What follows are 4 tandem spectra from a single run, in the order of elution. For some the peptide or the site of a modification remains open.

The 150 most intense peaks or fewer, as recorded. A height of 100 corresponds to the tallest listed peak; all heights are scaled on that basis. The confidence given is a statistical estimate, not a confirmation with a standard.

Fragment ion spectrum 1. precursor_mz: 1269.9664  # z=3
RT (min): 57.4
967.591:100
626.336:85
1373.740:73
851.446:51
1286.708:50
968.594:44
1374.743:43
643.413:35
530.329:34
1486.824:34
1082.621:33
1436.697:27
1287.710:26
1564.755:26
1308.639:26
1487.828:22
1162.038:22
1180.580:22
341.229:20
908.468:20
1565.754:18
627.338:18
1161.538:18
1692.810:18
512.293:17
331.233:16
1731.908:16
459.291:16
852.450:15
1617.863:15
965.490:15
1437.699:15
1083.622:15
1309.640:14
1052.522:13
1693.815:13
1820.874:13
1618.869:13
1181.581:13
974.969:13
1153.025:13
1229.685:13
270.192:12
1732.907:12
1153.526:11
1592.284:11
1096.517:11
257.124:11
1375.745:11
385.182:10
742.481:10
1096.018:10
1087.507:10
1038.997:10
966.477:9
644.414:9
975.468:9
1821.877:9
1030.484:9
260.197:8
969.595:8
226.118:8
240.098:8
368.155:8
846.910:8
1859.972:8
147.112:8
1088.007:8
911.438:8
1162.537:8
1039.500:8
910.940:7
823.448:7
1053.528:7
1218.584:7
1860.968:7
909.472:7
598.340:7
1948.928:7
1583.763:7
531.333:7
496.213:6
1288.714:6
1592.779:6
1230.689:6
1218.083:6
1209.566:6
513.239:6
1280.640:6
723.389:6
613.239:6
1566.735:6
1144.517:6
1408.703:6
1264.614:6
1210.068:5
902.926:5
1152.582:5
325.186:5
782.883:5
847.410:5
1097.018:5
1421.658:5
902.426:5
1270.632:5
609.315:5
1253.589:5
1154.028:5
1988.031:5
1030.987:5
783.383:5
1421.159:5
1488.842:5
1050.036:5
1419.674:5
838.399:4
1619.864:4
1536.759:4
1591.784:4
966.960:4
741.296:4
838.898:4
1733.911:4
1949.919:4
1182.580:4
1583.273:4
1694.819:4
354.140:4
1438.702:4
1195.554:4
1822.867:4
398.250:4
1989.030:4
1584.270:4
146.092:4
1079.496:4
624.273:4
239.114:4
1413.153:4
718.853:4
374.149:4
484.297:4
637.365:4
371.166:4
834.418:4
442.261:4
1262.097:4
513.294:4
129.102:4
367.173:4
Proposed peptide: RLAGNNPQGGSQQQQQQQQNMLSGFDPQVLAQALK 99%
Labelled peaks: y1 +K 147.11, y2 +L 260.20, y3 +A 331.23, y4 +Q 459.29, y5 +A 530.33, y6 +L 643.41, y7 +V 742.48, y9 +PQ 967.59, y9^2+ 484.30, y10 +D 1082.62, y11 +F 1229.69, y12 +G 1286.71, y13 +S 1373.74, y14 +L 1486.82, y15 +M 1617.86, y16 +N 1731.91, y17 +Q 1859.97, y18 +Q 1988.03, y29^2+ 1591.78, b2 +RL 270.19, b3 +A 341.23, b4 +G 398.25, b5 +N 512.29, b6 +N 626.34, b7 +P 723.39, b8 +Q 851.45, b9 +G 908.47, b10 +G 965.49, b11 +S 1052.52, b12 +Q 1180.58, b13 +Q 1308.64, b14 +Q 1436.70, b14^2+ 718.85, b15 +Q 1564.76, b15^2+ 782.88, b16 +Q 1692.81, b16^2+ 846.91, b17 +Q 1820.87, b17^2+ 910.94, b18 +Q 1948.93, b18^2+ 974.97, b19^2+ +Q 1039.00, b20^2+ +N 1096.02, b21^2+ +M 1161.54, b22^2+ +L 1218.08, b26^2+ 1421.16, y1-H2O 129.10, y4-NH3 442.26, y19-NH3^2+ 1050.04, b6-NH3 609.32, b8-NH3 834.42, b14-NH3 1419.67, b16-NH3^2+ 838.40, b17-NH3^2+ 902.43, b19-NH3^2+ 1030.48, b20-NH3^2+ 1087.51, b21-NH3^2+ 1153.03, b22-NH3^2+ 1209.57, a6 598.34, a8 823.45, a12 1152.58, a13 1280.64, a14 1408.70, a15 1536.76, internal PQ 226.12, internal QQ 257.12, internal PQV 325.19, internal QQN 371.17, internal QNM 374.15, internal QQQ 385.18, internal QQQQ 513.24, internal PQVLAQ 637.37, b5 13C 513.29, y5 13C 531.33, b6 13C 627.34, y6 13C 644.41, b15^2+ 13C 783.38, b16-NH3^2+ 13C 838.90, b16^2+ 13C 847.41, b8 13C 852.45, b17-NH3^2+ 13C 902.93, b9 13C 909.47, b17^2+ 13C 911.44, y9 13C 968.59, y9 13C2 969.60, b18^2+ 13C 975.47, b19-NH3^2+ 13C 1030.99, b19^2+ 13C 1039.50, b11 13C 1053.53, y10 13C 1083.62, b20-NH3^2+ 13C 1088.01, b20^2+ 13C 1096.52, b20^2+ 13C2 1097.02, b21-NH3^2+ 13C 1153.53, b21-NH3^2+ 13C2 1154.03, b21^2+ 13C 1162.04, b21^2+ 13C2 1162.54, b12 13C 1181.58, b12 13C2 1182.58, b22-NH3^2+ 13C 1210.07, b22^2+ 13C 1218.58, y11 13C 1230.69, y12 13C 1287.71, y12 13C2 1288.71, b13 13C 1309.64, y13 13C 1374.74, y13 13C2 1375.75, b26^2+ 13C 1421.66, b14 13C 1437.70, b14 13C2 1438.70, y14 13C 1487.83, y14 13C2 1488.84, b15 13C 1565.75, y29^2+ 13C 1592.28, y29^2+ 13C2 1592.78, y15 13C 1618.87, y15 13C2 1619.86, b16 13C 1693.82, b16 13C2 1694.82, y16 13C 1732.91, y16 13C2 1733.91, b17 13C 1821.88, b17 13C2 1822.87, y17 13C 1860.97, b18 13C 1949.92, y18 13C 1989.03

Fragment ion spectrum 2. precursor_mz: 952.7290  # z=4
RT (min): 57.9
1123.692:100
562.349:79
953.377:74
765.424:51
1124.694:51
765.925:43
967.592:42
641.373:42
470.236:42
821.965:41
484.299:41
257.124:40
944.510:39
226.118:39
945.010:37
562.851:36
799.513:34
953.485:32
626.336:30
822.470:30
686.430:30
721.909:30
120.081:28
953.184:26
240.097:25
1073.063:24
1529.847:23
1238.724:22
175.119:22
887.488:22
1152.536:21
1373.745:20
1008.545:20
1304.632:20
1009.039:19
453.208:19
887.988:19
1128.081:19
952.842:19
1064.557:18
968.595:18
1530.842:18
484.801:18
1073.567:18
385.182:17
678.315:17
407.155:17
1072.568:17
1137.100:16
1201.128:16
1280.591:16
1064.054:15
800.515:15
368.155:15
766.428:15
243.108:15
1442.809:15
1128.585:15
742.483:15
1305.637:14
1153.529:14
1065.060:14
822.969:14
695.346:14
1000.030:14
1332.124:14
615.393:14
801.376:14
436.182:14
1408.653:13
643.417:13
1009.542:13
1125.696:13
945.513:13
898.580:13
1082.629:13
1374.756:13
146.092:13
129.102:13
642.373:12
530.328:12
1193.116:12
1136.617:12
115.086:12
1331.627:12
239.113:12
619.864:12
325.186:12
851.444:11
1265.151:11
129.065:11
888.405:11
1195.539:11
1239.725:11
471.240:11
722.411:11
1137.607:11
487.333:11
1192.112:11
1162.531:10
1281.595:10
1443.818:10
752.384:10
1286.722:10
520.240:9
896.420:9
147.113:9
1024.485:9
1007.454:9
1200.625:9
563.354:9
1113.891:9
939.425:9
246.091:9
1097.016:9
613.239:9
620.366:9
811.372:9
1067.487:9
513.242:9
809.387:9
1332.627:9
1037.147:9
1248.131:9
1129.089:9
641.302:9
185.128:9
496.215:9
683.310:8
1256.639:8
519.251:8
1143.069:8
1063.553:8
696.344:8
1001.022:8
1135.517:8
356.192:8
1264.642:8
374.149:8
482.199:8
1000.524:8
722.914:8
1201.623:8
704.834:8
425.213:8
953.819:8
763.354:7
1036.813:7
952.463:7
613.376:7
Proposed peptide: LAGNNPQGGFGGPQQQQPQQNM[Oxidation]LNGFDPQVLAQALK with an M+1 precursor 55%; alternatively LAGNNPQGGFGGPQQQQPQQNM[Oxidation]LN[Deamidated]GFDPQVLAQALK 15%
Either deamidation, or the instrument picked a heavier isotope.
Labelled peaks under the best match: y1 +K 147.11, y5 530.33, y6 +L 643.42, y7 +V 742.48, y9 +PQ 967.59, y9^2+ 484.30, y10 +D 1082.63, b2 +LA 185.13, b4 +GN 356.19, b5 +N 470.24, b7 +PQ 695.35, b9 +GG 809.39, y1-H2O 129.10, y22-NH3^2+ 1248.13, b5-NH3 453.21, b7-NH3 678.32, b10-NH3 939.43, immonium F 120.08, b5 13C 471.24, y9^2+ 13C 484.80, b7 13C 696.34, y9 13C 968.60

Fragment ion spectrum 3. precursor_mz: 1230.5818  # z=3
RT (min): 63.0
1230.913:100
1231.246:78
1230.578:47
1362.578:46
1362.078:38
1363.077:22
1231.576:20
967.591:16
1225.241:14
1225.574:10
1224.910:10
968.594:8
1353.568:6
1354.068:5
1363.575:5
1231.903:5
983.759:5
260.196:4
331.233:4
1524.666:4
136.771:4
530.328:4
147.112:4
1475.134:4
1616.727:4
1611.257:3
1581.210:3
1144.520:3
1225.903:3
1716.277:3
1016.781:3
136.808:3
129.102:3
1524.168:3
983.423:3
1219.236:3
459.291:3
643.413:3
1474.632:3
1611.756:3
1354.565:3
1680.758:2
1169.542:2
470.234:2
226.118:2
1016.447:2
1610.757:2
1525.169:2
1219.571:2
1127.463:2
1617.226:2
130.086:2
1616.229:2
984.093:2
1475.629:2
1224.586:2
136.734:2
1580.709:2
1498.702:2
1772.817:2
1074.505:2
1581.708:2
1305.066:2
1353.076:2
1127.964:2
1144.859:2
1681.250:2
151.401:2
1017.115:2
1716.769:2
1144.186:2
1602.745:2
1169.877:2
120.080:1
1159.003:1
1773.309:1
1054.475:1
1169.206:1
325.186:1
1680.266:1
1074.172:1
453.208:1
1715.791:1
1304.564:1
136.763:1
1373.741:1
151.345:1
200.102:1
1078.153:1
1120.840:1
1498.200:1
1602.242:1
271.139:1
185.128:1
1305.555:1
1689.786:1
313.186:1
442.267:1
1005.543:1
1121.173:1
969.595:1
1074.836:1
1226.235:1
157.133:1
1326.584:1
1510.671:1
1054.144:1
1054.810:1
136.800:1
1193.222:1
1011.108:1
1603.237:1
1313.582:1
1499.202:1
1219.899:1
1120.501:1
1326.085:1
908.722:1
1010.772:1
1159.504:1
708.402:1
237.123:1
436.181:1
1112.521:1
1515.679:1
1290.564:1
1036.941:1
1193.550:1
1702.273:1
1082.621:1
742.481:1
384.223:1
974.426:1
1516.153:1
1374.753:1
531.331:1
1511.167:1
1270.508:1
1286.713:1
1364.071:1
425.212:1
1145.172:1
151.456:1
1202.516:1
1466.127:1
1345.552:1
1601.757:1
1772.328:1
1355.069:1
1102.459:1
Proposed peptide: no reliable match

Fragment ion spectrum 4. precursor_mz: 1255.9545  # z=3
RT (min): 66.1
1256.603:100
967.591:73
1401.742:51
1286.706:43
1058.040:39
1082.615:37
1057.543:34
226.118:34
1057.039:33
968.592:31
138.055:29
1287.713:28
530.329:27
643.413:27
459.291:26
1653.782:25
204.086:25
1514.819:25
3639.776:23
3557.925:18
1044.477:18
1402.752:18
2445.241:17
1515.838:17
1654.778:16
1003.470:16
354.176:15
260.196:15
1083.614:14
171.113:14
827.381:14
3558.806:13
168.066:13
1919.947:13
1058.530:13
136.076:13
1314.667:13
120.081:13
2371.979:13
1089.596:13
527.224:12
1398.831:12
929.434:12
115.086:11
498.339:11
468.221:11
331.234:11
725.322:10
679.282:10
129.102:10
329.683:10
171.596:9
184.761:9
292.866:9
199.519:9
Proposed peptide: LAGSN[Deamidated]PQGGFGGPQQQQPQQNMLN[Deamidated]GFDPQVLAQALK 35%; alternatively LAGSNPQGGFGGPQQQQPQQNMLN[Deamidated]GFDPQVLAQALK with an M+1 precursor 25%; alternatively LAGSNPQ[Deamidated]GGFGGPQQQQPQQNMLN[Deamidated]GFDPQVLAQALK 10%
Labelled peaks under the best match: y2 +LK 260.20, y3 +A 331.23, y4 +Q 459.29, y5 +A 530.33, y6 +L 643.41, y9 +PQV 967.59, y10 +D 1082.62, y12 +GF 1286.71, y13 +N[Deamidated] 1401.74, y14 +L 1514.82, y19^2+ 1057.04, b12 1044.48, y1-H2O 129.10, internal PQ 226.12, internal PQQ 354.18, internal PQQN 468.22, immonium F 120.08, y9 13C 968.59, y19^2+ 13C 1057.54, y19^2+ 13C2 1058.04, y10 13C 1083.61, y12 13C 1287.71, y13 13C 1402.75

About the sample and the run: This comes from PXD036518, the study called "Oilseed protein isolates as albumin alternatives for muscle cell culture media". Alkaline extraction (pH 12.5), acid precipitation (pH 4.5), resolubilization at pH 7.2, 3 kDa ultrafiltration; DTT/IAA, S-trap trypsin digestion; nanoLC C18 100-min gradient, Orbitrap Exploris 480 DDA. Conditions of this sample: organism: Brassica napus; material: rapeseed protein isolate; extract: alkaline extraction, acid precipitation, soluble at pH 7.2, ultrafiltration 3 kDa. Digestion: trypsin. Mass spectrometer: Orbitrap Exploris 480. Fragmentation method: HCD.